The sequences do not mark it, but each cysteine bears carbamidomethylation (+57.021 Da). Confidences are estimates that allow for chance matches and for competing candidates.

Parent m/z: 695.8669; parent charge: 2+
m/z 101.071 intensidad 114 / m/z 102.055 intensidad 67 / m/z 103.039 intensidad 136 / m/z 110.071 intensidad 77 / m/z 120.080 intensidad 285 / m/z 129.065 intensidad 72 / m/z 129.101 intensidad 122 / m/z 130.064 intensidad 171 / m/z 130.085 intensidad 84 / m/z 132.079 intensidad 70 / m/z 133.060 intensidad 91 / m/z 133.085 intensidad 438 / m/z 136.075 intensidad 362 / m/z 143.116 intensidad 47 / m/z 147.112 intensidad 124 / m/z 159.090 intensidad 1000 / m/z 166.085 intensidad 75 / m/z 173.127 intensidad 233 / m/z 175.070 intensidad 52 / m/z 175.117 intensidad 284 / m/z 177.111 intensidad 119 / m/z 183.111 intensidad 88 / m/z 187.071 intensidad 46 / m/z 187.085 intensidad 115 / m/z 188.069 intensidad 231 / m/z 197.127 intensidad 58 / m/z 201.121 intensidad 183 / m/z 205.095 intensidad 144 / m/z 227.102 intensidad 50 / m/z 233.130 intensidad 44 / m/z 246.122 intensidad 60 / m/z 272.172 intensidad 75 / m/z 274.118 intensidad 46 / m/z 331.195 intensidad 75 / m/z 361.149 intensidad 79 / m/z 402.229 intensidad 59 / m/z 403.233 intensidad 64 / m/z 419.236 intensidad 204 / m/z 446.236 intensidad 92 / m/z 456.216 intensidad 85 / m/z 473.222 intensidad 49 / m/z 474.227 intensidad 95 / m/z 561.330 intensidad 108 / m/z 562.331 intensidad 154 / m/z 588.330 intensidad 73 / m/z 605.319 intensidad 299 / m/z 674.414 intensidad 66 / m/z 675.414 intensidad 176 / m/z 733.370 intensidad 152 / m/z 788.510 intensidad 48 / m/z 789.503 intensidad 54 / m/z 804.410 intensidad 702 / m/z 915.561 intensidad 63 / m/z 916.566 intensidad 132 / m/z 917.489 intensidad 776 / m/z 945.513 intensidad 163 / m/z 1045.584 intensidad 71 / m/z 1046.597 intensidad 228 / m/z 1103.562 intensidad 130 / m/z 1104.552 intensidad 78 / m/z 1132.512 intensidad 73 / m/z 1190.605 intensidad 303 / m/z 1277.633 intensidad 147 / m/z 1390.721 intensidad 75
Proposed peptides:
1. ISSWLAQWFPR, confident
Modified residues: none
Calculated monoisotopic mass: 1389.7194 Da
Precursor error: -0.1 ppm
Cleavages seen: 10 of 10
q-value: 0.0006
Measured neutral mass: 1389.719 Da
Peptide ends: one end was not made by the enzyme
Stretches of unproven order: none
What each peak is: immonium W = 159.090; y7 = 917.489; y6 = 804.410; y9 = 1190.605; y4 = 605.319; immonium F = 120.080; y1 = 175.117; a2 = 173.127; y3 = 419.236; b2 = 201.121; y5 = 733.370; y10 = 1277.633; y8 = 1103.562; immonium Q = 101.071; b4 = 474.227; a4 = 446.236; b2-H2O = 183.111; b4-H2O = 456.216; internal-SSW = 361.149; y2 = 272.172; parent = 1390.721; internal-SW-CO = 246.122; internal-SS = 175.070; internal-SW = 274.118

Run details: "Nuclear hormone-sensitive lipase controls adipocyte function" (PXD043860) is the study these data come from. This sample is of Homo sapiens origin. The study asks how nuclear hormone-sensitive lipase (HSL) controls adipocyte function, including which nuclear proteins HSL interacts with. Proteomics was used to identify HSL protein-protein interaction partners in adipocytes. Protease used: trypsin. Instrument of acquisition: Q Exactive. The peak lists were processed by MaxQuant, which moves fragments of known charge to their 1+ m/z.